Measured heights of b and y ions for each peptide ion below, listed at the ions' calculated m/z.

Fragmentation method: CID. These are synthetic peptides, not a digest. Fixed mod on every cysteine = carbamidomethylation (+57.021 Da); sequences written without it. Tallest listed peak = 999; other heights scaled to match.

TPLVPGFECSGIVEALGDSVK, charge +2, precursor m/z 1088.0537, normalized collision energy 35
* 312.192 -> 30 <b3>
* 333.213 -> 10 <y3>
* 411.260 -> 130 <b4>
* 505.262 -> 40 <y5>
* 618.346 -> 30 <y6>
* 689.383 -> 40 <y7>
* 818.425 -> 50 <y8>
* 841.445 -> 10 <b8>
* 882.927 -> 999 <y17^2>
* 917.494 -> 70 <y9>
* 932.461 -> 170 <y18^2>
* 989.004 -> 10 <y19^2>
* 1030.578 -> 20 <y10>
* 1037.530 -> 20 <y20^2>
* 1174.631 -> 40 <y12>
* 1258.614 -> 30 <b12>
* 1334.662 -> 70 <y13>
* 1357.682 -> 20 <b13>
* 1463.705 -> 60 <y14>
* 1486.725 -> 10 <b14>
* 1610.773 -> 10 <y15>
* 1667.795 -> 20 <y16>
* 1670.846 -> 10 <b16>
* 1764.847 -> 669 <y17>
* 1863.916 -> 10 <y18>

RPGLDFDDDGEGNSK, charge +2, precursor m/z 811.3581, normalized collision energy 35
* 234.145 -> 30 <y2>
* 254.161 -> 230 <b2>
* 311.183 -> 20 <b3>
* 348.188 -> 30 <y3>
* 353.654 -> 10 <y7^2>
* 401.198 -> 10 <b7^2>
* 405.209 -> 330 <y4>
* 424.267 -> 70 <b4>
* 516.225 -> 20 <b9^2>
* 534.252 -> 30 <y5>
* 539.294 -> 569 <b5>
* 542.215 -> 20 <y10^2>
* 544.736 -> 20 <b10^2>
* 591.273 -> 889 <y6>
* 599.728 -> 20 <y11^2>
* 609.257 -> 50 <b11^2>
* 637.768 -> 50 <b12^2>
* 656.270 -> 20 <y12^2>
* 684.781 -> 40 <y13^2>
* 686.362 -> 80 <b6>
* 694.789 -> 40 <b13^2>
* 706.300 -> 599 <y7>
* 733.307 -> 30 <y14^2>
* 738.305 -> 659 <b14^2>
* 801.389 -> 679 <b7>
* 821.327 -> 310 <y8>
* 916.416 -> 689 <b8>
* 936.354 -> 70 <y9>
* 1031.443 -> 999 <b9>
* 1083.422 -> 460 <y10>
* 1088.464 -> 110 <b10>
* 1198.449 -> 50 <y11>
* 1217.507 -> 430 <b11>
* 1274.528 -> 160 <b12>
* 1311.534 -> 10 <y12>
* 1368.555 -> 400 <y13>
* 1388.571 -> 150 <b13>
* 1465.608 -> 60 <y14>
* 1475.603 -> 130 <b14>

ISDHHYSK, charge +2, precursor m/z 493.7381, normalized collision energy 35
* 147.113 -> 80 <y1>
* 201.123 -> 130 <b2>
* 227.108 -> 120 <b4^2>
* 234.145 -> 170 <y2>
* 316.150 -> 100 <b3>
* 336.167 -> 440 <y5^2>
* 377.169 -> 50 <b6^2>
* 393.680 -> 410 <y6^2>
* 397.208 -> 370 <y3>
* 420.685 -> 170 <b7^2>
* 437.196 -> 999 <y7^2>
* 453.209 -> 220 <b4>
* 534.267 -> 330 <y4>
* 590.268 -> 300 <b5>
* 671.326 -> 470 <y5>
* 753.331 -> 270 <b6>
* 786.353 -> 320 <y6>
* 840.363 -> 360 <b7>
* 873.385 -> 240 <y7>

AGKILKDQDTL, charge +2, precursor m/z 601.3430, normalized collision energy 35
* 233.150 -> 100 <y2>
* 242.168 -> 50 <b5^2>
* 257.161 -> 150 <b3>
* 348.177 -> 20 <y3>
* 363.729 -> 10 <b7^2>
* 370.245 -> 619 <b4>
* 416.724 -> 20 <y7^2>
* 427.758 -> 60 <b8^2>
* 473.266 -> 50 <y8^2>
* 476.235 -> 160 <y4>
* 483.329 -> 759 <b5>
* 485.272 -> 390 <b9^2>
* 535.796 -> 999 <b10^2>
* 537.314 -> 440 <y9^2>
* 565.824 -> 160 <y10^2>
* 591.262 -> 60 <y5>
* 611.424 -> 130 <b6>
* 719.357 -> 500 <y6>
* 726.451 -> 180 <b7>
* 832.441 -> 879 <y7>
* 854.509 -> 140 <b8>
* 945.525 -> 569 <y8>
* 969.536 -> 270 <b9>
* 1070.584 -> 50 <b10>
* 1073.620 -> 10 <y9>

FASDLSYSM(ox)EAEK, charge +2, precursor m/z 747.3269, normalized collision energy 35
* 219.113 -> 24 <b2>
* 276.155 -> 24 <y2>
* 306.145 -> 37 <b3>
* 347.193 -> 49 <y3>
* 421.172 -> 73 <b4>
* 476.235 -> 73 <y4>
* 534.256 -> 244 <b5>
* 537.245 -> 37 <y9^2>
* 594.758 -> 49 <y10^2>
* 621.288 -> 110 <b6>
* 623.271 -> 134 <y5>
* 638.274 -> 487 <y11^2>
* 673.793 -> 97 <y12^2>
* 710.303 -> 560 <y6>
* 784.351 -> 110 <b7>
* 871.383 -> 37 <b8>
* 873.366 -> 634 <y7>
* 960.398 -> 999 <y8>
* 1018.419 -> 37 <b9>
* 1073.482 -> 195 <y9>
* 1147.461 -> 49 <b10>
* 1188.509 -> 122 <y10>
* 1218.498 -> 73 <b11>
* 1275.541 -> 171 <y11>
* 1347.541 -> 122 <b12>

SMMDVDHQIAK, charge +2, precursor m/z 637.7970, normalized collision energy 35
* 218.150 -> 90 <y2>
* 219.080 -> 120 <b2>
* 298.679 -> 40 <y5^2>
* 331.234 -> 80 <y3>
* 350.120 -> 30 <b3>
* 356.193 -> 20 <y6^2>
* 405.727 -> 80 <y7^2>
* 408.654 -> 20 <b7^2>
* 459.293 -> 120 <y4>
* 463.241 -> 170 <y8^2>
* 465.147 -> 150 <b4>
* 472.684 -> 40 <b8^2>
* 529.226 -> 999 <b9^2>
* 564.216 -> 160 <b5>
* 594.281 -> 250 <y10^2>
* 596.352 -> 380 <y5>
* 679.243 -> 60 <b6>
* 711.378 -> 480 <y6>
* 810.447 -> 350 <y7>
* 816.302 -> 80 <b7>
* 925.474 -> 390 <y8>
* 944.360 -> 110 <b8>
* 1056.514 -> 380 <y9>
* 1057.444 -> 360 <b9>
* 1128.481 -> 310 <b10>